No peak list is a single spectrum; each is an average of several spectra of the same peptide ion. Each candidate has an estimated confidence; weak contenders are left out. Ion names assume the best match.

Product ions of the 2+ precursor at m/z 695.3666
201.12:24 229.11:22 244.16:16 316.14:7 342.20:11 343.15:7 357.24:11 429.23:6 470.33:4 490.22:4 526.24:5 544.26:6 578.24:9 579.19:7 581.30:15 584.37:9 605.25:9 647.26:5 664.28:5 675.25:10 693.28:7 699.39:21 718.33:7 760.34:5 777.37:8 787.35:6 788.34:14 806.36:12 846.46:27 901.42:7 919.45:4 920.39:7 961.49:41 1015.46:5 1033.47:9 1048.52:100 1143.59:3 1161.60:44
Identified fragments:
y2 +PK 244.16
y3 +L 357.24
y4 +L 470.33
y5 +N 584.37
y6 +D 699.39
y7 +F 846.46
y8 +D 961.49
y9 +S 1048.52
y10 +L 1161.60
y10 2+ 581.30
b2 +DI 229.11
b3 +L 342.20
b4 +S 429.23
b5 +D 544.26
b8 +FDN 920.39
b9 +L 1033.47
y10-H2O 1143.59
b5-H2O 526.24
b7-H2O 788.34
b9-H2O 1015.46
a2 201.12
internal-LSD 316.14
internal-DNL 343.15
internal-FDNL 490.22
Sequences that fit:
1. DILSDFDNLLPK 0.99
Calculated mass: 1388.7187 Da; Order taken from the database: D1-I2, P11-K12

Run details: The sample comes from Zea mays. Fragmentation method: CID.